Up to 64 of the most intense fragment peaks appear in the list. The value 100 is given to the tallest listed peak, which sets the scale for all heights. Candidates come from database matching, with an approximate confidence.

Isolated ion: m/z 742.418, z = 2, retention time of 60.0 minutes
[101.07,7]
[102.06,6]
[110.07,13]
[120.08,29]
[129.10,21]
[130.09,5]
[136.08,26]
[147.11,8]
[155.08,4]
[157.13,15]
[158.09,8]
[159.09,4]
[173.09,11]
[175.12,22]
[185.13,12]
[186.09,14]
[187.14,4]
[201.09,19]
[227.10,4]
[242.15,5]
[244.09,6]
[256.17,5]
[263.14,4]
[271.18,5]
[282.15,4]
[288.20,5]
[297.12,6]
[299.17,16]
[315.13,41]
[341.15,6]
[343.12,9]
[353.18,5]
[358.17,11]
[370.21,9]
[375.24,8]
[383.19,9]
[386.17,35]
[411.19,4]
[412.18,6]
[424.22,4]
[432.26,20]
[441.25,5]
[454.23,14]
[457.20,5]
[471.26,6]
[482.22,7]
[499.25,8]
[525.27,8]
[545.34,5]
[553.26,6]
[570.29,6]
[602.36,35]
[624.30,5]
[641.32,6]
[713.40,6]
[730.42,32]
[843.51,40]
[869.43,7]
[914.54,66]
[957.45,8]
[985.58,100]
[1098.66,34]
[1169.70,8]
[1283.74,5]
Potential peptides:
- AENALAALQGIGSIR	0.99
Chemical formula: C63H110N20O21 | Theoretical neutral mass: 1482.8154 Da | Intensity explained: 75% | Bond coverage: 13 of 14 | Taxon: Drosophila melanogaster | Precursor neutral mass: 1482.821 Da | Residues whose order the peaks leave open: A1-E2
Annotation: y1 +R at 175.12, y2 +I at 288.20, y3 +S at 375.24, y4 +G at 432.26, y5 +I at 545.34, y6 +G at 602.36, y7 +Q at 730.42, y8 +L at 843.51, y9 +A at 914.54, y10 +A at 985.58, y11 +L at 1098.66, y12 +A at 1169.70, y13 +N at 1283.74, b2 +AE at 201.09, b3 +N at 315.13, b4 +A at 386.17, b5 +L at 499.25, b6 +A at 570.29, b7 +A at 641.32, y1-NH3 at 158.09, y2-NH3 at 271.18, y7-NH3 at 713.40, b3-H2O at 297.12, b5-NH3 at 482.22, b6-NH3 at 553.26, b7-NH3 at 624.30, a2 at 173.09, a4 at 358.17, a5 at 471.26, internal-AL-CO at 157.13, internal-AL at 185.13, internal-NA at 186.09, internal-LQ at 242.15, internal-EN at 244.09, internal-ALA at 256.17, internal-NAL at 299.17, internal-NALA at 370.21, imm(Q) at 101.07, imm(E) at 102.06

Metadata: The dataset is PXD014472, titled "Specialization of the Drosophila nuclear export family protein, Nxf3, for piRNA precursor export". The sample under study is from Drosophila melanogaster. The sample: strain: w1118; material: ovary; genotype: wild type (control); time: 3-5 days old; treatment: Nxf3 immunoprecipitation; extract: anti-Nxf3 immunoprecipitate, on-bead trypsin digest. The digest was prepared with trypsin. Spectra were recorded on Q Exactive HF using HCD fragmentation.